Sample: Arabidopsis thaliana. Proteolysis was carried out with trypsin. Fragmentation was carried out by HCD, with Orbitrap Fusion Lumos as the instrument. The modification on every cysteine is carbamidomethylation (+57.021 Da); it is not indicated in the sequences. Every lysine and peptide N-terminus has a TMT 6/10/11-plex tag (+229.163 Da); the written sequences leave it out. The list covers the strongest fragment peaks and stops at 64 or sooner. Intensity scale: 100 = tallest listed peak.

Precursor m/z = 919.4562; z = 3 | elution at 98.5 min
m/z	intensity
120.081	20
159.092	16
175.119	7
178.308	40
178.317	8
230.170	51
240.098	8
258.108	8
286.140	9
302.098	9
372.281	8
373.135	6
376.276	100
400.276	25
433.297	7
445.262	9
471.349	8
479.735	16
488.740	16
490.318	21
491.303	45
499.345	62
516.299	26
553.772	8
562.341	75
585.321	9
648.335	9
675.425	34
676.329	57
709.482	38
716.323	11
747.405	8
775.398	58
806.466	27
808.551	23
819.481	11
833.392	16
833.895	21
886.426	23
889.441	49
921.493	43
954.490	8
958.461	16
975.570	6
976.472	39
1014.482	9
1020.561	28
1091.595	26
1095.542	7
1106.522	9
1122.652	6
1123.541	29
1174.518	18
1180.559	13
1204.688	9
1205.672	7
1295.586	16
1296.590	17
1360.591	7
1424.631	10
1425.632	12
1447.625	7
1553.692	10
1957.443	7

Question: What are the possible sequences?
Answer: GGTACVNSFGDEQLAVDMLADK
Match confidence: 0.90

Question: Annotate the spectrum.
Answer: y1 (376.276) | y2 (491.303) | y3 (562.341) | y4 (675.425) | y5 (806.466) | y6 (921.493) | y7 (1020.561) | y8 (1091.595) | y9 (1204.688) | b3 (445.262) | b4 (516.299) | b5 (676.329) | b6 (775.398) | b7 (889.441) | b8 (976.472) | b9 (1123.541) | b10 (1180.559) | b11 (1295.586) | b12 (1424.631) | b8-H2O (958.461) | b9-NH3 (1106.522) | a5 (648.335) | a6 (747.405) | a9 (1095.542) | EQ-H2O internal (240.098) | EQ internal (258.108) | AVD internal (286.140) | GDE internal (302.098) | DEQ internal (373.135) | immonium F (120.081) | whole tag (230.170) | b11 isotope (1296.590) | b12 isotope (1425.632)

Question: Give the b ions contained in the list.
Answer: b3, b4, b5, b6, b7, b8, b9, b10, b11 and b12.

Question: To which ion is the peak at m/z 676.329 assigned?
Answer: m/z: 676.329 | Ion: b5 | Description: the first 5 residues (GGTAC), charge 1+